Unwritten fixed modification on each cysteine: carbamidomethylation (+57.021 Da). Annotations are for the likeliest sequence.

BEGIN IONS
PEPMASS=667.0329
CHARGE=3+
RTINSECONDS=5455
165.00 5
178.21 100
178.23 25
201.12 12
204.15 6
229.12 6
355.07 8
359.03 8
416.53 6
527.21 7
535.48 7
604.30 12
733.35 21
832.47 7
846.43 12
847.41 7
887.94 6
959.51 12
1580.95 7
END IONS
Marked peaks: y_5 (604.30) | y_6 +E (733.35) | y_7 +L (846.43) | y_8 +L (959.51) | b_2 +EV (229.12) | a_2 (201.12)
Top hit: EVTLGQVAK(gg)LLEAETQR (prob. 0.90)
Mods: a diglycine remnant of ubiquitin on K9 | Elemental formula: C85H147N25O30 | Monoisotopic mass: 1998.0746 Da | Precursor error: +1.2 ppm | Intensity explained: 27% | Species: Homo sapiens

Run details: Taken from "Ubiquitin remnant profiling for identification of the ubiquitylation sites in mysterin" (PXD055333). Sample origin: Homo sapiens. Sample details: strain: HEK293T; material: cells; genotype: mysterin wild type overexpression; extract: K-ε-GG ubiquitin remnant peptide enrichment. Proteins were proteolysed with trypsin. Instrument used: Orbitrap Fusion Lumos. Fragmentation used: HCD.